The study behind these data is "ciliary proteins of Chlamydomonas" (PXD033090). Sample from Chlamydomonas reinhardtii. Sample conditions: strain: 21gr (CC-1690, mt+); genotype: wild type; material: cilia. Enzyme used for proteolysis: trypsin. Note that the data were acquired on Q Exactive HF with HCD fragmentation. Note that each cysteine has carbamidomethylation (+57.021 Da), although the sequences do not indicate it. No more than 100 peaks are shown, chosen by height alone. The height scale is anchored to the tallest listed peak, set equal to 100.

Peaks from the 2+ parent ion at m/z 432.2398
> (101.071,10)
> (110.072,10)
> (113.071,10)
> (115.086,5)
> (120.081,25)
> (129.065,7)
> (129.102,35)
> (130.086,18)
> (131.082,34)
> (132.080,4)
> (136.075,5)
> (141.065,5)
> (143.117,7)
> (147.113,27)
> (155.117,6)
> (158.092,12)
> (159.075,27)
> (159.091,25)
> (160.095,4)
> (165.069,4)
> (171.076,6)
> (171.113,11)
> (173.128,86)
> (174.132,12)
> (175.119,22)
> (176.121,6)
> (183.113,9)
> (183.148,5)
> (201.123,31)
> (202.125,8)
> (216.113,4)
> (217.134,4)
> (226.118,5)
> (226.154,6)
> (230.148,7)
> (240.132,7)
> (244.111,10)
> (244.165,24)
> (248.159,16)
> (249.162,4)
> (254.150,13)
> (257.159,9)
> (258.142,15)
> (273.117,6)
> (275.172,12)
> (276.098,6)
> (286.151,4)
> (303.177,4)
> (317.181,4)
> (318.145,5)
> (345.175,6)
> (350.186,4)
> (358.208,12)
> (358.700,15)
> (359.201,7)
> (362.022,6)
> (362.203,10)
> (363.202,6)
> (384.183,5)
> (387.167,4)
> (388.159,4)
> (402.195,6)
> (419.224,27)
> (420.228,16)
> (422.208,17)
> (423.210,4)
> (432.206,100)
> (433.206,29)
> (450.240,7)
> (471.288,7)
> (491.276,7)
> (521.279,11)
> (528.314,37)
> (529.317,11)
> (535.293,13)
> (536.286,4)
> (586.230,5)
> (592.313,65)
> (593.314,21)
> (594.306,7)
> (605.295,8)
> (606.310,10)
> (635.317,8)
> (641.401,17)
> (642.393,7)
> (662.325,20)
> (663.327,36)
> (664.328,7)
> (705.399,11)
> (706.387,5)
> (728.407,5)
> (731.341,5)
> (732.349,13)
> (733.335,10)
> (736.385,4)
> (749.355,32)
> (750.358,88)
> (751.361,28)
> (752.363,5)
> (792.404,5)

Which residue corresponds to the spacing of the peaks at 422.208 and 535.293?
Gap 113.085: leucine or isoleucine (L/I), residue mass 113.084.

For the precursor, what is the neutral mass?
862.465 Da, which is the difference m/z − 1.00728 multiplied by 2.

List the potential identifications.
ASLGLM[+15.9949]QK
Estimated probability: 0.90

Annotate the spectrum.
- 101.071: imm. Q
- 129.102: y1-H2O
- 130.086: y1-NH3
- 131.082: a2
- 141.065: b2-H2O
- 147.113: y1
- 159.075: b2
- 244.165: a3
- 254.150: b3-H2O
- 257.159: y2-H2O
- 258.142: y2-NH3
- 275.172: y2
- 358.208: y3-CH4SO
- 422.208: y3
- 423.210: y3 iso1
- 528.314: y5-CH4SO
- 529.317: y5-CH4SO iso1
- 535.293: y4
- 592.313: y5
- 593.314: y5 iso1
- 641.401: y6-CH4SO
- 705.399: y6

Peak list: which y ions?
y1, y2, y3, y4, y5 and y6.

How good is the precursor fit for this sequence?
Calculated m/z: 432.2364; error: +7.9 ppm.

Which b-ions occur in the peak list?
b2.

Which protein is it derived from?
Flagellar associated protein (CHLRE_14g614850v5, A0A2K3CXH6), residues 1574 to 1581.